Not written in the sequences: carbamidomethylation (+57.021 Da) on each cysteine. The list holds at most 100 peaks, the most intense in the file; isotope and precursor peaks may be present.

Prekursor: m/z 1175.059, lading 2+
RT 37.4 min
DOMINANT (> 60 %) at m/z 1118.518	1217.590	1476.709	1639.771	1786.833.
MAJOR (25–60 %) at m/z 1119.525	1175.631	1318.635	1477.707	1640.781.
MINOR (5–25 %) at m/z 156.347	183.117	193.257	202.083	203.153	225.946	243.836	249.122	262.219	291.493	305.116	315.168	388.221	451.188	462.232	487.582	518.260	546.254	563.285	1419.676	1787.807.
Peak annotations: y4 = 462.23; y11 = 1118.52; y12 +V = 1217.59; y13 +T = 1318.64; y14 +T = 1419.68; y15 +G = 1476.71; y16 +Y = 1639.77; y17 +F = 1786.83; b2 +FT = 249.12; b5 +SNI = 563.29; b5-NH3 = 546.25; SN internal = 202.08; SNI internal = 315.17; y11 M+1 = 1119.53; y15 M+1 = 1477.71; y16 M+1 = 1640.78
Match: FTSNIFYGTTVGNNSLGNSAER (good)
Modifications: none | Calculated mass: 2348.1033 Da | Matched intensity: 77% | Source protein: Candidate beta-glycosidase Glycoside hydrolase family 16 (Fjoh_3867, A5FD36) | Location: 184-205 | Organism: Flavobacterium johnsoniae

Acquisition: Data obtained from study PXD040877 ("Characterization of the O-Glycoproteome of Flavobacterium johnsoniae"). Source organism: Flavobacterium johnsoniae UW101. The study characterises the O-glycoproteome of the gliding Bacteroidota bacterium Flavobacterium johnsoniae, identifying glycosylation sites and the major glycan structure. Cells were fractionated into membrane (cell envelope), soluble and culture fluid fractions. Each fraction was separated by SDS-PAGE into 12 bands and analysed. Sample details: strain: UW101; extract: SDS-PAGE gel bands, trypsin digest. Protease: trypsin. Note that the instrument was Orbitrap Fusion Lumos.